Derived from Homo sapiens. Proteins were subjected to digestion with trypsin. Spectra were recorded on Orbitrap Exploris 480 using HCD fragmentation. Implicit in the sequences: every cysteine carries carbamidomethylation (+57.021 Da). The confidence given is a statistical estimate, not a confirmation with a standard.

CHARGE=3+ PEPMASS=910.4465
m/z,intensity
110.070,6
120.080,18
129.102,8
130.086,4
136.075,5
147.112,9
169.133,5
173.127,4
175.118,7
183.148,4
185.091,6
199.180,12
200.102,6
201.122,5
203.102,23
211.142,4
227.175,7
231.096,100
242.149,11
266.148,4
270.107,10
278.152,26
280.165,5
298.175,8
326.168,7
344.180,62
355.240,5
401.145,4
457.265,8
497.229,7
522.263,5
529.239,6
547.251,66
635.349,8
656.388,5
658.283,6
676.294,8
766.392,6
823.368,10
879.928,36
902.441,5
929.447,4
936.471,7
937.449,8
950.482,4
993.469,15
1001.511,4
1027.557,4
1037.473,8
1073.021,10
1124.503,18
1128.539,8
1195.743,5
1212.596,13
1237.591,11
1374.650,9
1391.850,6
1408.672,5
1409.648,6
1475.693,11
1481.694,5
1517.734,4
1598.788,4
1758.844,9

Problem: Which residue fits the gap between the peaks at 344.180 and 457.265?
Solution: A gap of 113.085 fits leucine or isoleucine (L/I), residue mass 113.084.

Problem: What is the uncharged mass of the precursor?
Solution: 2728.318 Da [(m/z − 1.00728) × 3].

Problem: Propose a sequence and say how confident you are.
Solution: {"TELLQASLDPSVTHLMGLFEPGDMK": "secure"}

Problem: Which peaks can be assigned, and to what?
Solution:
147.112: y1 +K
278.152: y2 +M
547.251: y5 +PGD
676.294: y6 +E
823.368: y7 +F
993.469: y9 +GL
1124.503: y10 +M
1237.591: y11 +L
1374.650: y12 +H
1475.693: y13 +T
1758.844: y16 +PSV
879.928: y16^2
937.449: y17^2 +D
1073.021: y20^2 +ASL
231.096: b2 +TE
344.180: b3 +L
457.265: b4 +L
129.102: y1-H2O
130.086: y1-NH3
529.239: y5-H2O
658.283: y6-H2O
1128.539: y21-NH3^2
326.168: b3-H2O
203.102: a2
173.127: SL-CO internal
185.091: PS internal
199.180: LL-CO internal
200.102: QA internal
201.122: SL internal
227.175: LL internal
242.149: LQ internal
270.107: PGD internal
401.145: PGDM internal
522.263: PSVTH internal
635.349: PSVTHL internal
110.070: imm(H)
120.080: imm(F)

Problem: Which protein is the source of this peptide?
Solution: Alkaline phosphatase, germ cell type (ALPG, P10696), residues 270 to 294.